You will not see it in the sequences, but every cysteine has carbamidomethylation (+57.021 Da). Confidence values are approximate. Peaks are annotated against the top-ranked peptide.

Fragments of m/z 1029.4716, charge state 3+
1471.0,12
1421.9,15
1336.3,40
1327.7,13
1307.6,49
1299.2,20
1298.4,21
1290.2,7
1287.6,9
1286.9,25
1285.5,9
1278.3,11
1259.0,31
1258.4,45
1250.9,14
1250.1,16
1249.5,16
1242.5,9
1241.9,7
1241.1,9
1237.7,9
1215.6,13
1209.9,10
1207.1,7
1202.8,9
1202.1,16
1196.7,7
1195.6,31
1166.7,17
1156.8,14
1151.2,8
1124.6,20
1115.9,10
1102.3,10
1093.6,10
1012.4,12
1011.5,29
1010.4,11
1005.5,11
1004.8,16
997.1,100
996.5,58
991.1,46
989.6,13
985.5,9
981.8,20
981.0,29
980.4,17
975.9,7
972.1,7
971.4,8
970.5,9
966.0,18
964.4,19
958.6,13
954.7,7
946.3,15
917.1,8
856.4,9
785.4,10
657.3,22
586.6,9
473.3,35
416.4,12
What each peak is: 473.3: y5; 657.3: y7 +AL; 785.4: y8 +Q; 856.4: y9 +A; 970.5: y10 +N; 1285.5: y13 +EEG; 946.3: y17^2; 1011.5: b10; 1124.6: b11 +L; 966.0: b17^2; 1115.9: b20^2 +EGN; 1215.6: b22^2 +AQ; 1307.6: b24^2 +AL; 989.6: y19-H3PO4^2; 917.1: b17-H3PO4^2; 1166.7: b22-H3PO4^2; 1202.1: b23-H3PO4^2; 1258.4: b24-H3PO4^2; 1195.6: b12 or y22^2; 1336.3: y25^2 or b25^2; 997.1: parent-H3PO4^3; 1012.4: b10 13C
What it could be: {"KSAEPLANTVLAS[+79.9663]ET[+79.9663]EEEGNAQALGPTAK": "near certain, 98%"}
Explained intensity: 46%
Bond coverage: 10 of 28
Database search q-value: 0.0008
Neutral mass: 3085.393 Da
Residues the ladder does not order: K1-V10, S13-E16, E18-G19, A23-L24, G25-K29

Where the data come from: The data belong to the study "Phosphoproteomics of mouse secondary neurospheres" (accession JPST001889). Sample species: Mus musculus. The study asks whether chitinase-like protein 3 (CHIL3), secreted by endothelial colony-forming cells, acts as a niche factor for neural stem cells. Mouse secondary neurospheres were cultured with recombinant CHIL3 or with control medium plus FGF-2 and EGF for 3 or 7 days, and their phosphoproteomes were compared by label-free nanoLC-MS/MS. Proteins extracted from secondary neurospheres, digested, phosphopeptides enriched by HAMMOC (hydroxy acid-modified metal oxide chromatography), label-free nanoLC-MS/MS on LTQ Orbitrap, Mascot search, phosphopeptide peak areas clustered. Recorded for this sample: material: secondary neurospheres (neural stem cells). Protease for the digest: trypsin. The instrument was LTQ Orbitrap. Fragment m/z values are accurate only to about 0.5.